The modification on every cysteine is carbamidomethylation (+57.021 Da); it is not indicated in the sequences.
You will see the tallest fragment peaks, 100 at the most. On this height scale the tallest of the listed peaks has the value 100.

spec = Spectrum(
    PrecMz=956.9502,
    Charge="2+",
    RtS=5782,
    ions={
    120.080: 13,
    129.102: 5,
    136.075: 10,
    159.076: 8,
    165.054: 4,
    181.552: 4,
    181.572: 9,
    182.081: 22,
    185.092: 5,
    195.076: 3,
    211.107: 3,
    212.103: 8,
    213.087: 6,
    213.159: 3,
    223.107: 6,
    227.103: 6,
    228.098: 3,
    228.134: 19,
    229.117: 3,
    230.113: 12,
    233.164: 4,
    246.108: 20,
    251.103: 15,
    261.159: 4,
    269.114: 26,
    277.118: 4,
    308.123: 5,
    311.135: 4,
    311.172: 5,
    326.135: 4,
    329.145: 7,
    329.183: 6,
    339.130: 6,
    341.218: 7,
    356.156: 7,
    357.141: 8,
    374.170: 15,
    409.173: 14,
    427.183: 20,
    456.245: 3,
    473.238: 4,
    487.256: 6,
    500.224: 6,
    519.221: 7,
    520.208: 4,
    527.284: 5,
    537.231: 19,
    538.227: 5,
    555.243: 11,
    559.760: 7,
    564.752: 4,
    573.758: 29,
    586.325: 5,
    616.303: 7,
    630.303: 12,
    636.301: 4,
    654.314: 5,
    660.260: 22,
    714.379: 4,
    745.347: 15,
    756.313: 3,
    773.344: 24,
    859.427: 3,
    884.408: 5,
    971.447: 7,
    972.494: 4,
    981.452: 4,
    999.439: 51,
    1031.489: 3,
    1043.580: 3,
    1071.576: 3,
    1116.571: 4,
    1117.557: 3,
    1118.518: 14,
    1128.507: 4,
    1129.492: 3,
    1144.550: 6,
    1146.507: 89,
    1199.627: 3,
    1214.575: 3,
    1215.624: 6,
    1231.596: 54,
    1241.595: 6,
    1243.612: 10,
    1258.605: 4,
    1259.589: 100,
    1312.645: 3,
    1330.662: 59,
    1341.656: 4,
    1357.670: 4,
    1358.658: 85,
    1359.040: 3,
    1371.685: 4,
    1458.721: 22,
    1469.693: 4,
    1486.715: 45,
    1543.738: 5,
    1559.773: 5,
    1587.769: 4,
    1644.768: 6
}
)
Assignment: DGDTDRLPEFIVQTGSY (99%)
Calculated mass: 1911.8850 Da
Explained intensity: 81%
Bond coverage: 10 of 16
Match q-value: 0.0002
Taxon: Homo sapiens
Residues whose order the peaks leave open: D1-R6, P8-E9
Ion assignments:
immonium F: 120.080
immonium Y: 136.075
int. TG: 159.076
y1: 182.081
int. QT-H2O: 212.103
int. IV: 213.159
int. PE: 227.103
int. TGS-H2O: 228.098
int. VQ: 228.134
int. QT: 230.113
int. FI-CO: 233.164
int. TGS: 246.108
y2-H2O: 251.103
int. FI: 261.159
y2: 269.114
int. EF: 277.118
y3-H2O: 308.123
int. VQT-H2O: 311.172
y3: 326.135
int. VQT: 329.183
int. IVQ: 341.218
int. PEF: 374.170
y4-H2O: 409.173
y4: 427.183
int. LPEF: 487.256
b9++: 500.224
y5-H2O: 537.231
y5: 555.243
b10-H2O++: 564.752
b10++: 573.758
int. PEFIV: 586.325
b11++: 630.303
y6-H2O: 636.301
y6: 654.314
b6: 660.260
int. PEFIVQ: 714.379
a7: 745.347
b7-NH3: 756.313
b7: 773.344
a9: 971.447
b9: 999.439
a10: 1118.518
b10-H2O: 1128.507
b10: 1146.507
a11: 1231.596
b11: 1259.589
a12: 1330.662
b12: 1358.658
a13: 1458.721
b13-NH3: 1469.693
b13: 1486.715
a14: 1559.773
b14: 1587.769

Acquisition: Organism of origin: Homo sapiens. Protein digestion was performed with chymotrypsin. Spectra from Orbitrap Eclipse, fragmentation method HCD.